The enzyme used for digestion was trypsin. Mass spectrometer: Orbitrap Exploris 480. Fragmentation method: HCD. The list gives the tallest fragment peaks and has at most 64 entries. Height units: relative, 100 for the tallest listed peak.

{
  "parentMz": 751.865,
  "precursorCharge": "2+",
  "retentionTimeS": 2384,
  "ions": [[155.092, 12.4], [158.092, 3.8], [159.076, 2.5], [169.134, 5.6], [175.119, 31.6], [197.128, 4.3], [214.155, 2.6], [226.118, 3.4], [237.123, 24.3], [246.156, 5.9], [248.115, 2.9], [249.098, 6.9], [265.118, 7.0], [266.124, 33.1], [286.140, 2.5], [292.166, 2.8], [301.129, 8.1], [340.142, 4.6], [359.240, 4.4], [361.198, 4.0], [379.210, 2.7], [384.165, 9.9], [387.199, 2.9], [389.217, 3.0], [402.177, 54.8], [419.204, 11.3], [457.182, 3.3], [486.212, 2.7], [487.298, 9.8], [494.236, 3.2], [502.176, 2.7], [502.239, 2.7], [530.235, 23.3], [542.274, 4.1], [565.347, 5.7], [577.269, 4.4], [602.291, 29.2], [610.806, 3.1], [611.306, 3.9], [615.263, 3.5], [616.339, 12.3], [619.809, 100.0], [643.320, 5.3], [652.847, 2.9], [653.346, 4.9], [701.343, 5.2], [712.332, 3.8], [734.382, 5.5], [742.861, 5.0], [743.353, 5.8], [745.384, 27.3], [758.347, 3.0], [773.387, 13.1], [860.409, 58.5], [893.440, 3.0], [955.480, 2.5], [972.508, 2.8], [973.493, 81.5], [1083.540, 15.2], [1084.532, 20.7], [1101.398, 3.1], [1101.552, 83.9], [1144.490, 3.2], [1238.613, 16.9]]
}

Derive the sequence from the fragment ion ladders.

In neutral form, the 2+ precursor at m/z 751.865 has a mass of 1501.715 Da.

y series read C-terminus first; origin at water plus a proton (19.018):
y1 175.119: +156.101 = R
y2 246.156: +71.037 = A
y3 359.240: +113.084 = L/I
y4 487.298: +128.058 = Q
y5 616.339: +129.041 = E
y6 745.384: +129.045 = a gap consistent with E
y7 860.409: +115.025 = D
y8 973.493: +113.084 = L/I
y9 1101.552: +128.059 = Q
y10 1238.613: +137.061 = H
From the last y ion up to MH+: 264.11 = a gap, perhaps T + Y

Reading the b ions from the N-terminus, with a proton (1.007) as the start:
b2 265.118: +264.111 = a gap, perhaps T + Y
b3 402.177: +137.059 = H
b4 530.235: +128.058 = Q
b5 643.320: +113.085 = L/I
b6 758.347: +115.027 = D
b? 1144.490: +386.143 = an open gap
Gap from the last b ion to MH+ - H2O: 340.22 = an open gap

Together the steps give [264.111 Da]HQLD[129.045 Da]EQLAR, with each open stretch written as its mass. Read L as L or I.

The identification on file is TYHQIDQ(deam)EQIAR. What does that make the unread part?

The gap of 264.111 is TY, calculated 264.111.
The gap of 129.045 is Q(deam), calculated 129.043.
Its calculated mass is 1501.716 Da, and the precursor gives 1501.715.

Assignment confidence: 99%
Assignments: 619.809: y10++ | 1101.552: y9+ | 973.493: y8+ | 860.409: y7+ | 402.177: b3+ | 266.124: int(HQ) | 175.119: y1+ | 745.384: y6+ | 237.123: a2+ | 530.235: b4+ | 1084.532: y9-NH3+ | 1238.613: y10+ | 1083.540: y9-H2O+ | 616.339: y5+ | 384.165: b3-H2O+ | 487.298: y4+ | 301.129: int(YH) | 265.118: b2+ | 246.156: y2+ | 743.353: precursor-NH3++ | 643.320: b5+ | 701.343: y11++ | 742.861: precursor-H2O++ | 359.240: y3+ | 542.274: y9-H2O++ | 611.306: y10-H2O++ 13C | 158.092: y1-NH3+ | 494.236: int(HQID) | 1144.490: b9+ | 610.806: y10-H2O++ | 758.347: b6+ | 379.210: int(HQI) | 502.176: int(DQ(deam)EQ) | 502.239: a4+ | 955.480: y8-H2O+